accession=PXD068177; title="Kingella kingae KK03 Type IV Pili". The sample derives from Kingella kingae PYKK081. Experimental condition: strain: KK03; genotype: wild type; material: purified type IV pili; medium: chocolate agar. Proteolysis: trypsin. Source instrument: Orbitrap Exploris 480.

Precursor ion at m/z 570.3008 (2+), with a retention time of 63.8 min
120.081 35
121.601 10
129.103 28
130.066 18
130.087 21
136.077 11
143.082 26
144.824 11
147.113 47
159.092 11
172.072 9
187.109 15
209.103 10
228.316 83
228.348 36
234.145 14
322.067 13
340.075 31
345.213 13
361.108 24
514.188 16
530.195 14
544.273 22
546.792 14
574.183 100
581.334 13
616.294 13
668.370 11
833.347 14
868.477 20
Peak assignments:
129.103,y1-H2O
130.087,y1-NH3
136.077,immonium Y
143.082,b2
147.113,y1
234.145,y2
581.334,y5
868.477,y8
Match: AAESLSAYLSK, 99%
Modifications: none
Mass error: +0.0 ppm
Explained intensity: 26%
Backbone bonds with an ion: 5 of 10
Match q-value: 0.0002
Protein: 23S rRNA methyltransferase (NCTC10529_00275, A0AAX2J1T5)
Species: Kingella kingae
Precursor neutral mass: 1138.587 Da
Order not fixed by the main ion series: S4-S6, A7-L9